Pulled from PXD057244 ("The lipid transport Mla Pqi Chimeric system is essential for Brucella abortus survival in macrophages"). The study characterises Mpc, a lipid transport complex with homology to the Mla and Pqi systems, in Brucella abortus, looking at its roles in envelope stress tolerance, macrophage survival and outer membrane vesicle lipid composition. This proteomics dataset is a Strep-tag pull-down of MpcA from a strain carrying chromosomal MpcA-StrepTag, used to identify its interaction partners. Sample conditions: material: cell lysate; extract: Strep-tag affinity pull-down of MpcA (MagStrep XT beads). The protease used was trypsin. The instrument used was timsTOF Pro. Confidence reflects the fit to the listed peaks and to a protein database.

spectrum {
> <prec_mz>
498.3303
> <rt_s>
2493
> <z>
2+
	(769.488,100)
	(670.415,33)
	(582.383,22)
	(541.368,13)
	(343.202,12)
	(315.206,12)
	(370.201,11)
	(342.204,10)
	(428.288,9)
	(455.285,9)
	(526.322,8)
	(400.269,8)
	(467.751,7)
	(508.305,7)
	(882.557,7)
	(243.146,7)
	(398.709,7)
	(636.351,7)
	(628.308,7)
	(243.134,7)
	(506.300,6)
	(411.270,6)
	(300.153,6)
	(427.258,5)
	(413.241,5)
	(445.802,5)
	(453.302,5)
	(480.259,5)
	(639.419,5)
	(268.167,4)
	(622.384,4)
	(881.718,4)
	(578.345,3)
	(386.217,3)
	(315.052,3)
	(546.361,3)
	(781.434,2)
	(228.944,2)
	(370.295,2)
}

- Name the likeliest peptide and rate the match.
  LIVELLAPK
Probability correct: 99%

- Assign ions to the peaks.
  315.206,y3 +APK
428.288,y4 +L
541.368,y5 +L
670.415,y6 +E
769.488,y7 +V
882.557,y8 +I
455.285,b4
243.134,int(EL)
342.204,int(IVE)
427.258,int(ELLA)

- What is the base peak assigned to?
  The m/z 769.488 peak is y7, meaning the last 7 residues (VELLAPK), charge 1+.

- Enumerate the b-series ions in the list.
  b4.

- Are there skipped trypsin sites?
  Missed sites: 0.